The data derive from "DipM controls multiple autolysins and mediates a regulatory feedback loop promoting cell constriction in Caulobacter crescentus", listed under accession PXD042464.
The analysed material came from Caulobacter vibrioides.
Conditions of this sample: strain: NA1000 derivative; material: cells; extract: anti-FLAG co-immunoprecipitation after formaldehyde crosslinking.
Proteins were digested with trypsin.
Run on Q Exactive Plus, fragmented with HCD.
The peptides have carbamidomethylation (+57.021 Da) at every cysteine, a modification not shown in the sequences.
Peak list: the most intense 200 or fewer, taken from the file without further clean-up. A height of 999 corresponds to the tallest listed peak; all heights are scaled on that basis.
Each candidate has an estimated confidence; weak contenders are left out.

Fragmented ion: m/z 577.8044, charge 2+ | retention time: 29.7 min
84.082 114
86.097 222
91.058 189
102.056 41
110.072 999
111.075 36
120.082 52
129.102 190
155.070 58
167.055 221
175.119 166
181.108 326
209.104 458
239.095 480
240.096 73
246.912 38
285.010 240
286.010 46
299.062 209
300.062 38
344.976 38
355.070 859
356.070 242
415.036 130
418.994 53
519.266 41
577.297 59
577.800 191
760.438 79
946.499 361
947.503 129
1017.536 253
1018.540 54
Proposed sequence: HAGELEVIMR
ID confidence: 0.90
Elemental formula: C49H83N15O15S; Mass error: +2.5 ppm; Matched intensity: 50%; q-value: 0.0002; Protein match: Phospho-2-dehydro-3-deoxyheptonate aldolase (CCNA_01463, A0A0H3C6M7); Taxon: Caulobacter vibrioides; Precursor neutral mass: 1153.594 Da; Order not fixed by the main ion series: G3-E4, L5-M9
Ions assigned: 175.119 is y(1) | 760.438 is y(6) | 946.499 is y(8) | 1017.536 is y(9) | 209.104 is b(2) | 181.108 is a(2) | 577.800 is prec(2+) | 86.097 is L/I immonium | 102.056 is E immonium | 110.072 is H immonium | 111.075 is H immonium+i | 947.503 is y(8)+i | 1018.540 is y(9)+i